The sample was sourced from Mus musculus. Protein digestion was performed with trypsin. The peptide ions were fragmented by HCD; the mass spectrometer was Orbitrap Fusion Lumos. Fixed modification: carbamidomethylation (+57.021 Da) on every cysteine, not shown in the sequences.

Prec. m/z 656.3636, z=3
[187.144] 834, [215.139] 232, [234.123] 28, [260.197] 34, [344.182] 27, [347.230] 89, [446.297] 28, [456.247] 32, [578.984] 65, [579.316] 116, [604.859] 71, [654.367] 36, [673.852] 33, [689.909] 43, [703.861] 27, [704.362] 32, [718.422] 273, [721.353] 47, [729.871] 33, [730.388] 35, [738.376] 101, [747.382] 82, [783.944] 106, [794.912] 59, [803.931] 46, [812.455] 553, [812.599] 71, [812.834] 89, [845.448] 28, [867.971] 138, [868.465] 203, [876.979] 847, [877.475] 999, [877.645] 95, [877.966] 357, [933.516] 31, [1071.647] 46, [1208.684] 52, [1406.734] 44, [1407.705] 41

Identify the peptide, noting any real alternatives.
TLEGMGAVHALRGEVVSIK
Confidence: firm, 99%

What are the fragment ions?
260.197 is y2; 347.230 is y3; 446.297 is y4; 1071.647 is y10; 604.859 is y11++; 689.909 is y13++; 718.422 is y14++; 783.944 is y15++; 812.455 is y16++; 876.979 is y17++; 933.516 is y18++; 215.139 is b2; 344.182 is b3; 867.971 is y17-H2O++; 868.465 is y17-NH3++; 845.448 is b17-H2O++; 187.144 is a2; 877.475 is y17++ isotope

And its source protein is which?
Titin (Ttn, A2ASS6), residues 32819 to 32837.